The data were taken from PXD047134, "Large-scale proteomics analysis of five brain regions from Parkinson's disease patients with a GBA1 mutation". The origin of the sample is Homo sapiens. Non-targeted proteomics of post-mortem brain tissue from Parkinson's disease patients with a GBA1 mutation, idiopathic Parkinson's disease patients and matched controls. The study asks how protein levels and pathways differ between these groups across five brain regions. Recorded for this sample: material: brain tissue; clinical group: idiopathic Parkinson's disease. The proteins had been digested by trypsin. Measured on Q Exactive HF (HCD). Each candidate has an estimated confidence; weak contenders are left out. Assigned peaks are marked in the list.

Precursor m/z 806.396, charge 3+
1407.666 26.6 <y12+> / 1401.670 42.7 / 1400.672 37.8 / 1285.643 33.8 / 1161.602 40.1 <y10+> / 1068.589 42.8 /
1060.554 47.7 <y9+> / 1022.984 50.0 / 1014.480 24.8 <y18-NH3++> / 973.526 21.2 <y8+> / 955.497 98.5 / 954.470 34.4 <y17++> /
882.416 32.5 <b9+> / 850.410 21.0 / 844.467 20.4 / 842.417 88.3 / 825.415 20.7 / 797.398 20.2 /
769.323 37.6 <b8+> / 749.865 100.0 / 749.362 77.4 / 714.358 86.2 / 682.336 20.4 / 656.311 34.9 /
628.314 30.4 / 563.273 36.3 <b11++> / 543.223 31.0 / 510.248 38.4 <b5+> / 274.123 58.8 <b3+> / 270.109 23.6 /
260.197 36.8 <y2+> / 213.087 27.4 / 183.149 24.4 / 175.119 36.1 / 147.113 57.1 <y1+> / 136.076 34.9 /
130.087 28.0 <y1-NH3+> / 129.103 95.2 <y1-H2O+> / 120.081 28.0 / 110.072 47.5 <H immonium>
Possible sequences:
1. ACVVHGSDLKDMTSEQLDDILK [99%]
Matched intensity: 39%
Backbone bonds with an ion: 11 of 21
Protein match: Sodium/potassium-transporting ATPase subunit alpha-1 (ATP1A1, P05023)
Measured neutral mass: 2416.166 Da
Residues whose order the peaks leave open: A1-V3, V4-H5, G6-D8, E15-I20